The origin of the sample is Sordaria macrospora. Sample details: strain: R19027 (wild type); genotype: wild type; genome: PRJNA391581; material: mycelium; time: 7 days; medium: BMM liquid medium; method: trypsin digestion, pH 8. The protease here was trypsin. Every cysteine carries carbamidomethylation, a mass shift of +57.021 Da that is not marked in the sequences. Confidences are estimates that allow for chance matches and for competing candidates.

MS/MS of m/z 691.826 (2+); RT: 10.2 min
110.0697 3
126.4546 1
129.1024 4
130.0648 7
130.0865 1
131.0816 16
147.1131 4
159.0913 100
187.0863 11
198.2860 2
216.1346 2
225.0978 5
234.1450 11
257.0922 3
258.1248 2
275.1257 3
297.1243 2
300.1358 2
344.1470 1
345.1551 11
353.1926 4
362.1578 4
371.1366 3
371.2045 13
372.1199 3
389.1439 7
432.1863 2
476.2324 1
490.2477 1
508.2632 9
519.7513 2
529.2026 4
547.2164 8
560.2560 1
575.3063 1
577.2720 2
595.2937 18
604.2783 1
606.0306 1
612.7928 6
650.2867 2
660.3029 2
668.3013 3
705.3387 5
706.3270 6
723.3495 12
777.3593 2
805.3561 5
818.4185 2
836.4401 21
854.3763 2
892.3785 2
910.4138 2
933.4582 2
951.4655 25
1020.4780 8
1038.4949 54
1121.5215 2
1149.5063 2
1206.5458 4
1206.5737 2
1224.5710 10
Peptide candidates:
  SAWSDLQSHHSK	high
Theoretical neutral mass: 1381.6375 Da
Matched intensity: 87%
Bonds covered: 10 of 11
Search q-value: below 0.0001
Source protein: Glucose-6-phosphate isomerase (SMACR_00816, A0A8S9A3C7)
Organism: Sordaria macrospora
Precursor neutral mass: 1381.637 Da
Fragment annotation: 110.0697 Imm-H; 129.1024 y1-H2O; 130.0865 y1-NH3; 131.0816 a2; 147.1131 y1; 159.0913 Imm-W; 216.1346 y2-H2O; 225.0978 int SH; 234.1450 y2; 258.1248 int AW; 275.1257 int HH; 344.1470 int SHH-H2O; 345.1551 b3; 353.1926 y3-H2O; 362.1578 int SHH; 371.1366 int WSD-H2O; 371.2045 y3; 389.1439 int WSD; 432.1863 b4; 476.2324 y8^2; 490.2477 y4-H2O; 508.2632 y4; 519.7513 y9^2; 529.2026 b5-H2O; 547.2164 b5; 595.2937 y5; 604.2783 y10-NH3^2; 612.7928 y10^2; 660.3029 b6; 705.3387 y6-H2O; 706.3270 y6-NH3; 723.3495 y6; 818.4185 y7-H2O; 836.4401 y7; 933.4582 y8-H2O; 951.4655 y8; 1020.4780 y9-H2O; 1038.4949 y9; 1149.5063 b10; 1206.5737 y10-H2O; 1224.5710 y10